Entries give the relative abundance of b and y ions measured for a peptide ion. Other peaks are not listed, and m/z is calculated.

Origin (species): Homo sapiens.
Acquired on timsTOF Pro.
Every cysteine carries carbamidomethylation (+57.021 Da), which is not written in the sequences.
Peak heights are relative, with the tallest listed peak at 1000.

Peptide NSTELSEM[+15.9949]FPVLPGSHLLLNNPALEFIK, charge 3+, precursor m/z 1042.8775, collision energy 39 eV
303.130	282 = b3
407.265	260 = y3
432.173	531 = b4
536.308	169 = y4
545.257	164 = b5
632.289	113 = b6
761.331	243 = b7
804.959	141 = y14^2
817.482	254 = y7
833.470	311 = y15^2
881.996	1000 = y16^2
908.367	141 = b8
928.448	390 = b17^2
938.538	266 = y17^2
988.072	469 = y18^2
1036.599	712 = y19^2
1041.532	243 = b19^2
1045.568	141 = y9
1055.435	192 = b9
1098.554	435 = b20^2
1110.133	56 = y20^2
1158.652	68 = y10
1183.651	153 = y21^2
1248.172	356 = y22^2
1251.556	136 = b11
1291.688	316 = y23^2
1348.230	56 = y24^2
1364.640	373 = b12
1384.820	198 = y12

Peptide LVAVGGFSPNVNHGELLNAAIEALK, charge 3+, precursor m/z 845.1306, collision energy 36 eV
213.160	228 = b2
284.197	409 = b3
331.234	206 = y3
358.221	226 = y7^2
383.265	330 = b4
440.287	151 = b5
460.277	189 = y4
497.308	159 = b6
573.361	112 = y5
644.377	102 = b7
644.398	107 = y6
675.352	69 = b14^2
689.888	271 = y13^2
715.435	166 = y7
731.409	248 = b8
739.873	194 = b15^2
746.910	303 = y14^2
796.444	119 = y15^2
829.478	221 = y8
853.465	166 = y16^2
901.992	131 = y17^2
909.979	129 = b18^2
942.562	129 = y9
945.497	305 = b19^2
945.508	318 = y18^2
1019.042	131 = y19^2
1041.573	69 = b11
1047.553	298 = y20^2
1055.646	131 = y10
1076.063	1000 = y21^2
1125.598	355 = y22^2
1155.616	60 = b12
1161.116	357 = y23^2
1184.688	25 = y11
1210.650	92 = y24^2
1241.710	57 = y12
1292.675	114 = b13
1378.769	92 = y13

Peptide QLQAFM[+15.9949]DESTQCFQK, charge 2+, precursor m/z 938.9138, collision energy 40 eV
242.150	724 = b2
275.171	537 = y2
370.208	1000 = b3
422.240	667 = y3
441.246	691 = b4
582.270	431 = y4
588.314	423 = b5
710.329	455 = y5
735.349	683 = b6
811.377	366 = y6
850.376	301 = b7
898.409	756 = y7
979.419	179 = b8
1027.451	81 = y8
1142.478	480 = y9
1289.514	98 = y10
1436.582	406 = y11
1507.619	455 = y12

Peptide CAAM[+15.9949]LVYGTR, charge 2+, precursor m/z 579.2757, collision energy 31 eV
276.167	686 = y2
303.112	493 = b3
333.188	393 = y3
450.148	650 = b4
496.251	1000 = y4
563.232	507 = b5
595.320	936 = y5
662.300	286 = b6
708.404	707 = y6
825.363	221 = b7
855.439	693 = y7
926.476	457 = y8
983.432	293 = b9
997.514	400 = y9

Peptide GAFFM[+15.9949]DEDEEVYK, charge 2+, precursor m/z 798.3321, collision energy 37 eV
276.134	764 = b3
310.176	268 = y2
409.245	449 = y3
423.203	291 = b4
538.287	378 = y4
570.238	346 = b5
667.330	583 = y5
685.265	425 = b6
782.357	315 = y6
911.399	1000 = y7
929.335	94 = b8
1026.426	307 = y8
1173.462	173 = y9
1320.530	110 = y10
1467.598	87 = y11

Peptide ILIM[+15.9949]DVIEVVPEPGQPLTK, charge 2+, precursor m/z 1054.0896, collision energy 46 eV
227.175	403 = b2
248.160	535 = y2
340.259	395 = b3
361.245	372 = y3
458.297	907 = y4
487.295	349 = b4
586.356	202 = y5
602.322	550 = b5
643.377	481 = y6
701.390	636 = b6
740.430	690 = y7
814.474	1000 = b7
943.517	85 = b8
966.525	496 = y9
1042.585	465 = b9
1065.594	520 = y10
1141.654	78 = b10
1164.662	558 = y11
1293.705	357 = y12
1406.789	450 = y13

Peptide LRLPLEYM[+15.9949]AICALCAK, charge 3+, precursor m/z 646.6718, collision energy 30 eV
297.210	320 = b5^2
361.670	286 = y6^2
378.181	535 = y3
383.277	182 = b3
443.263	257 = b7^2
480.329	138 = b4
491.265	361 = y4
516.781	212 = b8^2
552.299	290 = b9^2
562.302	323 = y5
593.413	420 = b5
608.780	405 = y10^2
722.332	1000 = y6
722.456	294 = b6
724.375	37 = b12^2
834.912	100 = y14^2
835.416	264 = y7
885.519	342 = b7
906.454	275 = y8
1032.555	89 = b8
1053.489	134 = y9
1103.592	253 = b9
1216.676	152 = b10

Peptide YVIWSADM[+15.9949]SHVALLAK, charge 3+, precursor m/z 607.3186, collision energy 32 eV
218.150	261 = y2
263.139	561 = b2
331.234	444 = y3
376.223	389 = b3
444.318	383 = y4
493.279	428 = y9^2
515.355	472 = y5
550.792	367 = y10^2
562.302	350 = b4
586.311	567 = y11^2
614.424	267 = y6
629.827	1000 = y12^2
649.334	206 = b5
653.300	239 = b11^2
722.866	767 = y13^2
745.361	344 = b13^2
751.482	533 = y7
779.408	733 = y14^2
838.515	322 = y8
985.550	317 = y9
1100.577	167 = y10
1171.614	283 = y11
1258.646	211 = y12

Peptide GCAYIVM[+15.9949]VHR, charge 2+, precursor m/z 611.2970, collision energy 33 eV
218.059	849 = b2
289.096	397 = b3
312.178	563 = y2
411.246	182 = y3
452.160	444 = b4
558.282	294 = y4
565.244	333 = b5
657.350	1000 = y5
770.434	381 = y6
933.497	437 = y7
1004.535	302 = y8

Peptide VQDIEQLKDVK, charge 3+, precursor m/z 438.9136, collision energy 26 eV
228.134	200 = b2
246.181	623 = y2
343.161	400 = b3
361.208	723 = y3
365.727	592 = y6^2
430.248	1000 = y7^2
486.790	492 = y8^2
489.303	500 = y4
544.303	823 = y9^2
602.387	431 = y5
608.333	461 = y10^2
713.346	85 = b6
730.446	338 = y6
826.430	292 = b7
859.488	408 = y7
972.572	746 = y8
1087.599	154 = y9

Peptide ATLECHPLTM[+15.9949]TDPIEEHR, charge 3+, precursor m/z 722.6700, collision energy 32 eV
312.178	453 = y2
390.704	840 = y6^2
415.219	406 = b4
441.220	288 = y3
498.741	443 = y8^2
512.250	410 = b9^2
570.263	736 = y4
572.259	368 = y9^2
575.249	241 = b5
585.768	410 = b10^2
622.782	519 = y10^2
636.292	344 = b11^2
683.347	708 = y5
693.805	250 = b12^2
712.308	231 = b6
727.851	236 = y12^2
742.331	321 = b13^2
780.400	1000 = y6
796.380	340 = y13^2
876.396	325 = y14^2
895.427	241 = y7
922.445	231 = b8
940.917	175 = y15^2
996.445	146 = b17^2
996.474	165 = y8
997.459	410 = y16^2
1023.493	151 = b9
1047.983	260 = y17^2
1170.528	123 = b10
1244.558	99 = y10
1271.576	184 = b11
1386.603	302 = b12

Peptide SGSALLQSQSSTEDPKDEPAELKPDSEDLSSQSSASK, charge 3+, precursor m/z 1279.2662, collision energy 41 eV
479.246	372 = y5
657.357	106 = b7
744.389	584 = b8
839.910	416 = y16^2
894.453	239 = y9
1052.998	513 = y20^2
1223.085	558 = y23^2
1225.554	97 = y12
1280.599	1000 = y24^2
1391.629	221 = b14
1590.221	584 = y30^2

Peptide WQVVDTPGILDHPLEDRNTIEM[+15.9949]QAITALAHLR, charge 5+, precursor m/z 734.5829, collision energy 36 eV
288.203	327 = y2
315.145	574 = b2
391.238	272 = y7^2
414.214	337 = b3
425.262	549 = y3
447.780	104 = y8^2
496.299	262 = y4
609.383	460 = y5
628.309	233 = b5
680.420	213 = y6
685.366	411 = y12^2
729.357	317 = b6
781.468	1000 = y7
786.414	109 = b14^2
850.936	267 = b15^2
894.552	460 = y8
927.504	248 = y16^2
986.500	134 = b17^2
1043.521	208 = b18^2
1093.648	134 = y10
1106.081	262 = y19^2
1154.608	208 = y20^2
1215.108	267 = b21^2
1223.137	262 = y21^2
1280.651	262 = y22^2
1337.193	277 = y23^2
1369.726	238 = y12

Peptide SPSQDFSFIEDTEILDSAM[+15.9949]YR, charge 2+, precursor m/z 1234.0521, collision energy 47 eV
485.218	786 = y3
515.210	607 = b5
556.255	322 = y4
643.287	1000 = y5
662.278	238 = b6
749.310	583 = b7
758.314	655 = y6
871.398	881 = y7
896.378	917 = b8
984.482	381 = y8
1009.463	345 = b9
1138.505	119 = b10
1214.572	131 = y10
1253.532	560 = b11
1458.642	440 = y12